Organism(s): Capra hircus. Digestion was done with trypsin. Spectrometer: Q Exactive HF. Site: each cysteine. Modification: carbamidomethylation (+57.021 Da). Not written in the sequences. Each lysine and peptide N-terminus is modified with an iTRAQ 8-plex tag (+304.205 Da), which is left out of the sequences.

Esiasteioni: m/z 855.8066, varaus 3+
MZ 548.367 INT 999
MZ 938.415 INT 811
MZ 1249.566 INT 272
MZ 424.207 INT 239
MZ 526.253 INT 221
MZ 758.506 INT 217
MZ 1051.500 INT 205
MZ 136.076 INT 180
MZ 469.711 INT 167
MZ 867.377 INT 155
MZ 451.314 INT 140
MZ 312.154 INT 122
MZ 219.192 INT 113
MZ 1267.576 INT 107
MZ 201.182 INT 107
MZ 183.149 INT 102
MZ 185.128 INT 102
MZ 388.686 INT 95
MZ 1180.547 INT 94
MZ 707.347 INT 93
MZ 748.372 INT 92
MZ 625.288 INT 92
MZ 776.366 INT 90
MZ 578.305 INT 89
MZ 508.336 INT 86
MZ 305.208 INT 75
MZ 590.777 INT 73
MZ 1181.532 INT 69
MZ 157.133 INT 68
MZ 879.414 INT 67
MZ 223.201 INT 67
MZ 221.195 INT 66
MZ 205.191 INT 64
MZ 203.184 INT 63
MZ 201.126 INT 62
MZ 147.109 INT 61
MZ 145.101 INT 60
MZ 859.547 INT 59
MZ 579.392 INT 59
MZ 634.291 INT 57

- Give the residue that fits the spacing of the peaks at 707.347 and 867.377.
  The gap equals 160.030 and corresponds to cysteine (C) with carbamidomethylation, which has a residue mass of 160.031.

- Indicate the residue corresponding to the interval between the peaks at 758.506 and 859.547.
  Gap 101.041: threonine (T), residue mass 101.048.

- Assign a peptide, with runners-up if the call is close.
  GTDECAIESIALAATPIPK
Match confidence: confident, 99%

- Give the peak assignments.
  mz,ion
548.367,y2
938.415,b6
1249.566,b9-18
758.506,y4
1051.500,b7
867.377,b5
451.314,y1
1267.576,b9
185.128,AI internal
1180.547,b8
707.347,b4
578.305,b3
157.133,AI-28 internal
859.547,y5

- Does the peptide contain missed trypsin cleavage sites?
  Missed cleavages: none.

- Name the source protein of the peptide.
  Dipeptidyl peptidase 1 (CTSC, A0A452EJ14), residues 444 to 462 (shared; other genes: 2).

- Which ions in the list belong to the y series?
  y1, y2, y4 and y5.

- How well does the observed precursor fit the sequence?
  The theoretical m/z is 855.8066, which gives an error of -0.1 ppm.